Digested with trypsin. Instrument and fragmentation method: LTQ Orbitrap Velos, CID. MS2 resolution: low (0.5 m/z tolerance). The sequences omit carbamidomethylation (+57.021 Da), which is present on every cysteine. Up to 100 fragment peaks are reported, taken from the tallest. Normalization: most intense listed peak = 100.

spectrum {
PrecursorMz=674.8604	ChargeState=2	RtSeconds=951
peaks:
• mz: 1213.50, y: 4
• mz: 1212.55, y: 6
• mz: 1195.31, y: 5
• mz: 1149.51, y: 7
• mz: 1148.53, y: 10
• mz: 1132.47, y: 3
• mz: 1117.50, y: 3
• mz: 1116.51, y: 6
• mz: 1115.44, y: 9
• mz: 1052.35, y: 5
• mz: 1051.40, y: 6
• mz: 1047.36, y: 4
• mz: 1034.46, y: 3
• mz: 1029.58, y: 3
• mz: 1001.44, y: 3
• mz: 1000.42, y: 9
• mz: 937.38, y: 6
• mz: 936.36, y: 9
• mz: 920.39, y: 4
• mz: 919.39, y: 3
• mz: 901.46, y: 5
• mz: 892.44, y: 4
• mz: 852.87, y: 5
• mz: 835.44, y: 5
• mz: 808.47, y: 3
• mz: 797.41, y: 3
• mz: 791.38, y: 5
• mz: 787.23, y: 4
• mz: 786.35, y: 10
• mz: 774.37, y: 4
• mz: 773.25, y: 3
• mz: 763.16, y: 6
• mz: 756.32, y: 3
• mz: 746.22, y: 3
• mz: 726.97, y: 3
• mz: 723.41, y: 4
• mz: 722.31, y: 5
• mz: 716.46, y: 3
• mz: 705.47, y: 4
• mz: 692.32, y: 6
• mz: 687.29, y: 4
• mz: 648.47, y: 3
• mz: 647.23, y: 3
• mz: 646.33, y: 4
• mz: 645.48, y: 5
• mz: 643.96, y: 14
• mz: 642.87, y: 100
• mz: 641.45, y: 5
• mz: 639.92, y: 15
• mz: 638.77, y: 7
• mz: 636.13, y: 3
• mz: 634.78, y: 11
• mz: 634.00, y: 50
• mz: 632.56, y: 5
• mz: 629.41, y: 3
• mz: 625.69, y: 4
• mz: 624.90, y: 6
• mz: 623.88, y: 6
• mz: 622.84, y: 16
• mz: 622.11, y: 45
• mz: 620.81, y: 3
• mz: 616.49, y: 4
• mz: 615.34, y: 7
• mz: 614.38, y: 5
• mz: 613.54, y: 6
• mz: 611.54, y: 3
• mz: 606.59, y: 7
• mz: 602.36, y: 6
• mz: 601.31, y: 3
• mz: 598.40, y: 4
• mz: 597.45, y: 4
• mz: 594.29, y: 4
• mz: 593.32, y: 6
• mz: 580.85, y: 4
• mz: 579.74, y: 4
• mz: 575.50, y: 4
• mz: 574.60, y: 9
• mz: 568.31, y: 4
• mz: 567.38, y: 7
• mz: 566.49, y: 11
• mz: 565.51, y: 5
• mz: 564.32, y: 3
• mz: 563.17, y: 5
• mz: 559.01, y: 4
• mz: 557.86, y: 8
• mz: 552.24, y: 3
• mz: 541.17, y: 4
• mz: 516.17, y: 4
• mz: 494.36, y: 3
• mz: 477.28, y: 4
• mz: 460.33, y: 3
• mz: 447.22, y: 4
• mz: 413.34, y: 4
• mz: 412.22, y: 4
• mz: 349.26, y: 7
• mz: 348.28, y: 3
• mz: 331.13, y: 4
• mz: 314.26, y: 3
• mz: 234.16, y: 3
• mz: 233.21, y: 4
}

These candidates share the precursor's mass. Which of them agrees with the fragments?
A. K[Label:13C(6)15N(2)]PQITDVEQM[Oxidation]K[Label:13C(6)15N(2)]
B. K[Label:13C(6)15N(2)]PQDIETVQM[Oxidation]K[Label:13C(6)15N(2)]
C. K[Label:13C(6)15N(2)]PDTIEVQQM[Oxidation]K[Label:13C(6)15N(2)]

Candidate C.

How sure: 0.99
Ion assignments:
* 786.35 = y6
* 1115.44 = y9
* 1000.42 = y8
* 1212.55 = y10
* 1116.51 = y9 isotope
* 692.32 = b6
* 901.46 = b8-H2O
* 563.17 = b5
* 791.38 = b7
* 541.17 = y4-NH3
* 331.13 = b3-H2O
* 787.23 = y6 isotope
* 1213.50 = y10 isotope
* 774.37 = b7-NH3
* 919.39 = b8
* 1001.44 = y8 isotope
* 1029.58 = b9-H2O